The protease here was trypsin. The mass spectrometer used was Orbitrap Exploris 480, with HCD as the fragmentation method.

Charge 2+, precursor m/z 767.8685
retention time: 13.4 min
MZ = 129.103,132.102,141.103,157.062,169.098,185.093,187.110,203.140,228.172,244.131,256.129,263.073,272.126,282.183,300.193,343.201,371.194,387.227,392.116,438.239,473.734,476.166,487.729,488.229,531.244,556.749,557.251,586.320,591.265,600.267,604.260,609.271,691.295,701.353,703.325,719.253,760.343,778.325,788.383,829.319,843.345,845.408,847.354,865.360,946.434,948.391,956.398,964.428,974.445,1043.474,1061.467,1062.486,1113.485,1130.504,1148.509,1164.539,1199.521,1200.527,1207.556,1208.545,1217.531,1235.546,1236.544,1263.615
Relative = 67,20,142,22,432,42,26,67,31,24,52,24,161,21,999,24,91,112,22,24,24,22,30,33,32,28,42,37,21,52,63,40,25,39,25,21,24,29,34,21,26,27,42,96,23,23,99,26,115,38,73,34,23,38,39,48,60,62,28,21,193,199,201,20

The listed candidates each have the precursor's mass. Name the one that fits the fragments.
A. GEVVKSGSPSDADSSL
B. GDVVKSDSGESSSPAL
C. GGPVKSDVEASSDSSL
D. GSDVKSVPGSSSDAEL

(B)
Matches among the b and y ions: 1 for A, 18 for B, 1 for C and 1 for D.

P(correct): 99%
Fragment matches: 132.102 [y(1)], 141.103 [internal-PA-CO], 169.098 [internal-PA], 185.093 [internal-SP], 203.140 [y(2)], 228.172 [internal-VK], 244.131 [a(3)], 256.129 [internal-SPA], 272.126 [b(3)], 282.183 [y(3)-H2O], 300.193 [y(3)], 343.201 [a(4)], 371.194 [b(4)], 387.227 [y(4)], 487.729 [b(10)^2], 488.229 [b(10)^2 M+1], 531.244 [b(11)^2], 586.320 [b(6)], 609.271 [b(13)-H2O^2], 701.353 [b(7)], 788.383 [b(8)], 845.408 [b(9)], 974.445 [b(10)], 1043.474 [b(11)-H2O], 1061.467 [b(11)], 1130.504 [b(12)-H2O], 1148.509 [b(12)], 1164.539 [y(12)], 1207.556 [a(13)], 1217.531 [b(13)-H2O], 1235.546 [b(13)], 1236.544 [b(13) M+1], 1263.615 [y(13)]